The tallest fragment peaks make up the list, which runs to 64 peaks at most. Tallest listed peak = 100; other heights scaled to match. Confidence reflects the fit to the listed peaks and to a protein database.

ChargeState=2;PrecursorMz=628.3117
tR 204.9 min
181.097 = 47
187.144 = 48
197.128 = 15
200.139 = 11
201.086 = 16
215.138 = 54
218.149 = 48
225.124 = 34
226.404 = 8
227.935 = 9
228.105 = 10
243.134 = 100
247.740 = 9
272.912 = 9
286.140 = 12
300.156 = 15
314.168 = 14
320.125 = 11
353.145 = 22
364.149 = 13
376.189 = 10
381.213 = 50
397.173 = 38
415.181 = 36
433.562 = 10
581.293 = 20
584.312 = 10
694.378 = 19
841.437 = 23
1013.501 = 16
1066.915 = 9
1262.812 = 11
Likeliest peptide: (fo)-TLGDFLAEYAK 85%; else anything else 15%
Modified residues: formylation on the N-terminus; Monoisotopic mass: 1254.6132 Da; Error: -3.5 ppm; Bond coverage: 7 of 10; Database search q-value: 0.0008; Precursor neutral mass: 1254.609 Da
Interpreted peaks: 200.139 (y2-H2O), 201.086 (internal-AE), 215.138 (a2), 218.149 (y2), 225.124 (b2-H2O), 243.134 (b2), 286.140 (internal-LGD), 300.156 (b3), 314.168 (internal-LAE), 320.125 (internal-GDF), 364.149 (internal-AEY), 376.189 (internal-DFL), 381.213 (y3), 397.173 (b4-H2O), 415.181 (b4), 581.293 (y5), 694.378 (y6), 841.437 (y7), 1013.501 (y9)

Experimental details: Source organism: Mus musculus. Protease used: trypsin. Note that the data were acquired on Q Exactive with HCD fragmentation.